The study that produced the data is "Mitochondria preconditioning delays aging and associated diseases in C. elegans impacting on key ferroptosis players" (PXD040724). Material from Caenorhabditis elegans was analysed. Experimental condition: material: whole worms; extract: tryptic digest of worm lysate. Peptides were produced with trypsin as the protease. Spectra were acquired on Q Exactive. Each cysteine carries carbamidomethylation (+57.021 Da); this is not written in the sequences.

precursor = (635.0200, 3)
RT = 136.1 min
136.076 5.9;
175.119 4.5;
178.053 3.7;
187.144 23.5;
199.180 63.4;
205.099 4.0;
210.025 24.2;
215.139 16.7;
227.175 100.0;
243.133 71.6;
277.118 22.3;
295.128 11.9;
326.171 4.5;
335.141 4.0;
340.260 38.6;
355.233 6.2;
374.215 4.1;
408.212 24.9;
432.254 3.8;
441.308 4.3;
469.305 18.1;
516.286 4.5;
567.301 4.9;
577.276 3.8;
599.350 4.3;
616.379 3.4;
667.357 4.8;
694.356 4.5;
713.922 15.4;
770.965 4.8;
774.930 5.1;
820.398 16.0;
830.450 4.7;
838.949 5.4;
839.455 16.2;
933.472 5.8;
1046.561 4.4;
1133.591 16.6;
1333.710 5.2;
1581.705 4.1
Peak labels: 227.175 b2 | 243.133 internal-IE | 199.180 a2 | 187.144 internal-TL-CO | 215.139 internal-TL | 1133.591 y9 | 820.398 y6 | 933.472 y7 | 838.949 y14²⁺ | 1333.710 y11 | 567.301 y9²⁺ | 667.357 y11²⁺ | 830.450 y14-NH3²⁺ | 175.119 y1 | 1046.561 y8 | 432.254 y3
Match: LIETLSLSLICLDKER [near certain, 99%]
Modified residues: only the fixed ones
Formula: C83H147N21O27S
Neutral mass: 1902.038 Da
Residues the ladder does not order: E3-L5, S6-L7, C11-D13, K14-E15